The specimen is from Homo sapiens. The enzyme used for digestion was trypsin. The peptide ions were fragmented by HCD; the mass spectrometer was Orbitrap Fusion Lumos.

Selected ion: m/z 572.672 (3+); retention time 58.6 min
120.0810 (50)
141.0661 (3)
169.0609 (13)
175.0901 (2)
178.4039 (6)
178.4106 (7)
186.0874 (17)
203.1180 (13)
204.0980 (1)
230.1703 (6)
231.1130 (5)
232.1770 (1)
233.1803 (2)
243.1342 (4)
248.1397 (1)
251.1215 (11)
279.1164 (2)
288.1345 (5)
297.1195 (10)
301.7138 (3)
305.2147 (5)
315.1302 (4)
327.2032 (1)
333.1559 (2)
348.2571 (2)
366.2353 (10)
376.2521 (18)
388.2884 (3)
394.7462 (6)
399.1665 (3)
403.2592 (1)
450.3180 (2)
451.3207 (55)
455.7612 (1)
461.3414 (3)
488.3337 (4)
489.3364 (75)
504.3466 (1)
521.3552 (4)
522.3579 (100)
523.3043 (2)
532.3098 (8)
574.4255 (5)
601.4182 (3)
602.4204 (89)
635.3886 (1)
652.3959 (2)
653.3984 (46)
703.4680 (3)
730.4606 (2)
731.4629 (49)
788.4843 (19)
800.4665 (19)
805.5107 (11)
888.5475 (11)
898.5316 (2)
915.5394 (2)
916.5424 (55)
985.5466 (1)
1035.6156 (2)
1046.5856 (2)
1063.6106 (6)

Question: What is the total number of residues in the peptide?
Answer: Residues: 10.

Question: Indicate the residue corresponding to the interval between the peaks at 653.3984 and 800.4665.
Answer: The residue mass of phenylalanine (F) is 147.0684, which matches the gap of 147.0681.

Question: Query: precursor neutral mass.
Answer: Multiplying (m/z − 1.00728) by 3 gives a neutral mass of 1714.994 Da.

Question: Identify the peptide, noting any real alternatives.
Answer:
#1 (tmtpro)-ALIEGQFMAK(tmtpro) | 99%

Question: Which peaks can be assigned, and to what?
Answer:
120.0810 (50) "imm(F)"
141.0661 (3) "?"
169.0609 (13) "?"
175.0901 (2) "?"
178.4039 (6) "?"
178.4106 (7) "?"
186.0874 (17) "int. GQ"
203.1180 (13) "?"
204.0980 (1) "?"
230.1703 (6) "?"
231.1130 (5) "?"
232.1770 (1) "?"
233.1803 (2) "?"
243.1342 (4) "int. IE"
248.1397 (1) "?"
251.1215 (11) "int. FM-CO"
279.1164 (2) "int. FM"
288.1345 (5) "?"
297.1195 (10) "int. EGQ-H2O"
301.7138 (3) "?"
305.2147 (5) "whole tag"
315.1302 (4) "int. EGQ"
327.2032 (1) "y3(2+)"
333.1559 (2) "int. GQF"
348.2571 (2) "a1"
366.2353 (10) "?"
376.2521 (18) "b1"
388.2884 (3) "?"
394.7462 (6) "?"
399.1665 (3) "?"
403.2592 (1) "?"
450.3180 (2) "?"
451.3207 (55) "y1"
455.7612 (1) "?"
461.3414 (3) "a2"
488.3337 (4) "?"
489.3364 (75) "b2"
504.3466 (1) "y2-H2O"
521.3552 (4) "?"
522.3579 (100) "y2"
523.3043 (2) "?"
532.3098 (8) "?"
574.4255 (5) "a3"
601.4182 (3) "?"
602.4204 (89) "b3"
635.3886 (1) "y3-H2O"
652.3959 (2) "?"
653.3984 (46) "y3"
703.4680 (3) "a4"
730.4606 (2) "?"
731.4629 (49) "b4"
788.4843 (19) "b5"
800.4665 (19) "y4"
805.5107 (11) "?"
888.5475 (11) "a6"
898.5316 (2) "b6-H2O"
915.5394 (2) "?"
916.5424 (55) "b6"
985.5466 (1) "y6"
1035.6156 (2) "a7"
1046.5856 (2) "b7-NH3"
1063.6106 (6) "b7"

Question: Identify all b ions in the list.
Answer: b1, b2, b3, b4, b5, b6 and b7.

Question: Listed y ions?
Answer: y1, y2, y3, y4 and y6.

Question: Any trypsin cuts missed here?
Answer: No missed sites.

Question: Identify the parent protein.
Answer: Xylulose kinase (XYLB, O75191), residues 410 to 419.